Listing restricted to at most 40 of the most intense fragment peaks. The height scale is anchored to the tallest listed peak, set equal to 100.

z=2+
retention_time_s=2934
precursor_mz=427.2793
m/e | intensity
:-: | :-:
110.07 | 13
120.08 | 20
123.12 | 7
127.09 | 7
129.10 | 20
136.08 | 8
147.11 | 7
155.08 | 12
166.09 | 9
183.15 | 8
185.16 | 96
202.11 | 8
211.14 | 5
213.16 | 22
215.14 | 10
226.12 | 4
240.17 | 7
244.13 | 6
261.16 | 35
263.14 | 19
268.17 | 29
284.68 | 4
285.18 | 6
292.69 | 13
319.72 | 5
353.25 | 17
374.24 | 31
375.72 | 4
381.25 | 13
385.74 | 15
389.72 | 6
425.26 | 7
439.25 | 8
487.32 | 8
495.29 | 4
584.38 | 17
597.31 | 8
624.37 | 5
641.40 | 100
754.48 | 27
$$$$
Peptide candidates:
1. VLGPIINK (very high)
Mods: none | Elemental formula: C40H72N10O10 | Error: +0.9 ppm | Backbone bonds with an ion: 7 of 7 | Neutral mass: 852.544 Da | Stretches of unproven order: none
Peak assignments:
ion	m/z
y1 +K	147.11
y2 +N	261.16
y3 +I	374.24
y4 +I	487.32
y5 +P	584.38
y5²⁺	292.69
y6 +G	641.40
y7 +L	754.48
b2 +VL	213.16
y1-H2O	129.10
y2-NH3	244.13
y6-NH3	624.37
a2	185.16
int. GP-CO	127.09
int. GP	155.08
int. PI-CO	183.15
int. PI	211.14
int. LGP	268.17
int. LGPI	381.25

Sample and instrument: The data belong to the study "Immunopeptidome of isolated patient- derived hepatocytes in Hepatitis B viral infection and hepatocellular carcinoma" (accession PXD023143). Sample species: Homo sapiens. Experimental condition: extract: HLA-I bound peptides (immunoprecipitation). Peptides analyzed as is, no protease digest. Mass spectrometer: Orbitrap Fusion Lumos. Fragmentation method: HCD.